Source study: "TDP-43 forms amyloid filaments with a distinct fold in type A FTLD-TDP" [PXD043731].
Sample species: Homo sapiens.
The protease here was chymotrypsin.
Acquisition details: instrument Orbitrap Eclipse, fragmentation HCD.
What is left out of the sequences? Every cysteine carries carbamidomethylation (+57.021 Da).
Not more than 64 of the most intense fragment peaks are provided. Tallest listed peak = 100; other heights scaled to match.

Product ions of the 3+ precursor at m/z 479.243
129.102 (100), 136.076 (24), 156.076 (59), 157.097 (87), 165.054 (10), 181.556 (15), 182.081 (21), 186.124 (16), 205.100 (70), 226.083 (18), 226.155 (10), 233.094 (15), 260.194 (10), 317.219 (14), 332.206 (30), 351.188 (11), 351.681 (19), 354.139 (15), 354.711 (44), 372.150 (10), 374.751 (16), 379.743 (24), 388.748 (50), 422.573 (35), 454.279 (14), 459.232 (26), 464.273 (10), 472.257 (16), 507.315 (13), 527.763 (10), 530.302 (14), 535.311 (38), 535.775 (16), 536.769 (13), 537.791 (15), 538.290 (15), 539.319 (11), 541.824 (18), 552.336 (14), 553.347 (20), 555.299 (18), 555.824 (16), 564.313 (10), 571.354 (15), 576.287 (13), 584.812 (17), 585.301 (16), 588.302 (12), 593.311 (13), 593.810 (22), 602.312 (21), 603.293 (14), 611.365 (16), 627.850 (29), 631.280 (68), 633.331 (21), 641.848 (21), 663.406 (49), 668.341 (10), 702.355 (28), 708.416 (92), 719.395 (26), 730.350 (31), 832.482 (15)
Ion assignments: a2 at 205.100; y6-NH3 at 702.355; y6 at 719.395; y10-NH3^2+ at 593.810; y10^2+ at 602.312; y6-NH3^2+ at 351.681; y8-NH3^2+ at 472.257; y9^2+ isotope at 538.290; b2 at 233.094; y7 at 832.482; y9^2+ at 537.791; y3 at 317.219; y4 at 454.279; y10-H2O^2+ at 593.311; y2 at 260.194
Ranking:
1. TMENQIHQHGKL | 0.99
Mods: none | Calculated mass: 1434.7038 Da | Share of listed intensity explained: 20% | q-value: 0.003 | Protein: Synaptic vesicle glycoprotein 2B (SV2B, Q7L1I2) | Neutral mass: 1434.707 Da | Residues the ladder does not order: T1-M2, N4-Q5, H7-Q8, K11-L12